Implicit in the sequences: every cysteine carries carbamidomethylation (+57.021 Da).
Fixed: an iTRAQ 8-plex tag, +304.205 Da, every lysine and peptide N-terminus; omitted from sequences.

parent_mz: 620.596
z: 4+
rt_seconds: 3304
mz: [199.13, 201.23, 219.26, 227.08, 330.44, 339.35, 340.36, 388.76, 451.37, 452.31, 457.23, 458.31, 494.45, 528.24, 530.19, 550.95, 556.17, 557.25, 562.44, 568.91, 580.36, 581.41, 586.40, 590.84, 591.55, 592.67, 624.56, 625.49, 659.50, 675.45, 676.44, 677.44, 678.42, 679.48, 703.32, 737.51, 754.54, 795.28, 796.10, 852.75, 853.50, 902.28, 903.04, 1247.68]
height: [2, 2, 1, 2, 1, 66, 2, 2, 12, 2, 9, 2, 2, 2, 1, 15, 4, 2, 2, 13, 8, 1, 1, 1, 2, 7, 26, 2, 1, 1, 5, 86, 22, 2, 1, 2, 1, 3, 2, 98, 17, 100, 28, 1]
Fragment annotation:
y1	451.37
y2	580.36
y3	677.44
y3++	339.35
y4++	388.76
b8++	550.95
b9++	624.56
b11++	737.51
b13++	852.75
b14++	902.28
y2-H2O	562.44
y1 isotope	452.31
y2 isotope	581.41
y3 isotope	678.42
Peptide matches:
- LRDLAGGIFPEDDVPEK: 0.99
Modified residues: only the fixed ones; Calculated mass: 2478.3580 Da; Share of listed intensity explained: 78%; Bonds covered: 7 of 16; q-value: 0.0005; Neutral mass: 2478.355 Da; Residues the ladder does not order: L1-I8, P10-E11

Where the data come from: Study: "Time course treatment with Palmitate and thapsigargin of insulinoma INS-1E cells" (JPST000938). Sample organism: Rattus rattus. The sample: material: INS-1E insulinoma cells; strain: INS-1E. Proteolysis: trypsin. Acquisition: CID on LTQ Orbitrap Velos. Fragment m/z values are accurate only to about 0.5.